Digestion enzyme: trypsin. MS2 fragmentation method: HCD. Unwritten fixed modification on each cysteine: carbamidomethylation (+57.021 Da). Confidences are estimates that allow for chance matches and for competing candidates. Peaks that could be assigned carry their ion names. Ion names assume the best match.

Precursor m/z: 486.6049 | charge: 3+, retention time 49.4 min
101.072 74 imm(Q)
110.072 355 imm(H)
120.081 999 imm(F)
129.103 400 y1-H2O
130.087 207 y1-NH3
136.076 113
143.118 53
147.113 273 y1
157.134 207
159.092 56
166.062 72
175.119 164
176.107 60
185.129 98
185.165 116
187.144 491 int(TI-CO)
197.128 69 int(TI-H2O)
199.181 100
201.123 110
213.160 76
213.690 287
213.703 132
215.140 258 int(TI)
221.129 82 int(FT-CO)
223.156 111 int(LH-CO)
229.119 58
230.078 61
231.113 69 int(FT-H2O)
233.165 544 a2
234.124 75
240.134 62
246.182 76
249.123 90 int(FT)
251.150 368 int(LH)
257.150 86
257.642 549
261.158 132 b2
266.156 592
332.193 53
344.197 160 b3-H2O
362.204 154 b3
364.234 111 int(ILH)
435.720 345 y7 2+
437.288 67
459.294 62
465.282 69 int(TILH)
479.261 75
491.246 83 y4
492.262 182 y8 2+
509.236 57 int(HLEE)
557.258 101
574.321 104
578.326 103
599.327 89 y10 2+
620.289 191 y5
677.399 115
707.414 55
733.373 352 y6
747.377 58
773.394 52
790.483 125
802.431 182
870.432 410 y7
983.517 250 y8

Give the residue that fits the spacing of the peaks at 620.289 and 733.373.
Taking the difference yields 113.084, in agreement with leucine or isoleucine (L/I), residue mass 113.084.

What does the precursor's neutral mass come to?
By the relation M = (m/z − 1.00728) × 3, M is 1456.793 Da.

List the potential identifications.
LFTILHLEESQK (confidence 99%)

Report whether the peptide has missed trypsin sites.
Zero missed sites.

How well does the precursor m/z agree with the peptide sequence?
Theoretical m/z = 486.6048, thus error = +0.2 ppm.

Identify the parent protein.
Calcium uniporter regulatory subunit MCUb, mitochondrial (MCUB, Q9NWR8, Homo sapiens), residues 171 to 182.

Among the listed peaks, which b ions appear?
b2 and b3.